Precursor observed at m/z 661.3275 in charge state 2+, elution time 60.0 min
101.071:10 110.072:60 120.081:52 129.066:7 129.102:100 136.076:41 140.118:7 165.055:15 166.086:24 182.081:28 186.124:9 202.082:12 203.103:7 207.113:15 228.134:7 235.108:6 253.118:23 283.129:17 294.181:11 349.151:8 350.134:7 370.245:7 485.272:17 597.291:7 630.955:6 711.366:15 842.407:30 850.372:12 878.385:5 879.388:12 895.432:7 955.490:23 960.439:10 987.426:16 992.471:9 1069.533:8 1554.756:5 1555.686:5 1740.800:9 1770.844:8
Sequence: KQIDPEMLNSF
Posterior probability: 0.99
PTMs: none | Molecular formula: C58H92N14O19S | Monoisotopic mass: 1320.6384 Da | Error: +1.6 ppm | From protein: Enhancer of polycomb homolog 2 (EPC2, Q52LR7) | Location: 474-484 | Organism: Homo sapiens
Explained peaks: Imm-F (120.08), b(7) (842.41), y(1) (166.09), b(8) (955.49), y(2) (253.12), b(4) (485.27), b(6) (711.37), Imm-Q (101.07), b(9) (1069.53), y(3)-H2O (349.15), y(3)-NH3 (350.13), b(3) (370.25), y(2)-H2O (235.11)

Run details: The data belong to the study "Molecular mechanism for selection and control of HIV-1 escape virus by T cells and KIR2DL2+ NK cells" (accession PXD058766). The study's record names Homo sapiens and Human immunodeficiency virus 1. Sample details: strain: CD4.221-C*12:02; material: B lymphoblastoid cells; treatment: HIV-1 NL4-3 PolV472A infection; genotype: virus Pol V472A mutant; time: 3 days post infection; extract: HLA class I peptides (W6/32 immunoprecipitation); fraction: even fraction pool. The spectra come from peptides that were not subjected to protease digestion. MS used: Q Exactive HF.